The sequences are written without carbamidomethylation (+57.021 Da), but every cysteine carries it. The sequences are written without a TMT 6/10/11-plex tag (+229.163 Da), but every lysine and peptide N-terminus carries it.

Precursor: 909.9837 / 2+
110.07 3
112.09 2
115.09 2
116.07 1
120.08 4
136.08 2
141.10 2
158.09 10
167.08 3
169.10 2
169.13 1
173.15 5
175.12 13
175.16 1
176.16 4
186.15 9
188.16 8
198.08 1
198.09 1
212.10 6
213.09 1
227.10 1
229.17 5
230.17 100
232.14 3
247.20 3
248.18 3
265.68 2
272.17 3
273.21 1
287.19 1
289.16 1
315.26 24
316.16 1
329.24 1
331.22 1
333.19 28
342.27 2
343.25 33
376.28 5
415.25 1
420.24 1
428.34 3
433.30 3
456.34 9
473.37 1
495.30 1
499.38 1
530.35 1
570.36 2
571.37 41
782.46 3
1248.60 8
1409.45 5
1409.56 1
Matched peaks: y1 = 175.12, y2 = 232.14, y3 = 333.19, y11 = 1248.60, b1 = 343.25, b2 = 456.34, b3 = 571.37, b5 = 782.46, y1-NH3 = 158.09, y3-NH3 = 316.16, a1 = 315.26, a2 = 428.34, internal PN = 212.10, internal DP = 213.09, immonium R-NH3 = 112.09, immonium F = 120.08, intact tag = 230.17
Interpretation: IIDPNINSQFDTGR
Estimated confidence: 99%
Modified residues: only the fixed ones; Formula: C76[13C]4H128N21[15N]O26; Backbone bonds with an ion: 7 of 13; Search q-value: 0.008; Measured neutral mass: 1817.953 Da

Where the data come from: The sample was prepared from Emiliania huxleyi. Quantitative TMT proteomics of whole-cell Emiliania huxleyi proteome over a 24 hour light/dark cycle, and comparing calcifying C-cells with non-calcifying N-cells. The design samples time points across the diel cycle. Digestion enzyme: trypsin. Peptides were fragmented with HCD and the spectra were recorded on Q Exactive HF.